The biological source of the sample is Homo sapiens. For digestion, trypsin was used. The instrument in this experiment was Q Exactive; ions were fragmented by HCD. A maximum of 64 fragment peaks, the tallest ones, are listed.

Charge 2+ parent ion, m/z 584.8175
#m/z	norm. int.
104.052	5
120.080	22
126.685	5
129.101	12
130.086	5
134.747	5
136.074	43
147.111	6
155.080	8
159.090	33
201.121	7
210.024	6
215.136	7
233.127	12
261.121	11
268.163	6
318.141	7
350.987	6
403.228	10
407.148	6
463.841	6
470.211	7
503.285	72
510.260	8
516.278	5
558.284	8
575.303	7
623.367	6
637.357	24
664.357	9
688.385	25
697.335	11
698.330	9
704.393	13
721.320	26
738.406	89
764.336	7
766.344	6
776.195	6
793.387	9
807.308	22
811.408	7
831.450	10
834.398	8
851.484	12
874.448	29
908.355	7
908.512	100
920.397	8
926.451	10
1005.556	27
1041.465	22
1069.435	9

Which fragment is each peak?
637.357 -> y5, 738.406 -> y6, 851.484 -> y7, 908.512 -> y8, 1005.556 -> y9, 503.285 -> y9²⁺, 261.121 -> b2, 318.141 -> b3, 233.127 -> a2, 155.080 -> internal PG, 215.136 -> internal LT, 268.163 -> internal PGL, 136.074 -> imm(Y)

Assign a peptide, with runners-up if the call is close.
1) YPGLTSYLVR, near certain

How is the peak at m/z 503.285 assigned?
mz=503.285; ion=y9²⁺; description=the last 9 residues (PGLTSYLVR), charge 2+

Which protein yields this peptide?
Neutrophil gelatinase-associated lipocalin (LCN2, P80188), residues 120 to 129.

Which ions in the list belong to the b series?
b2 and b3.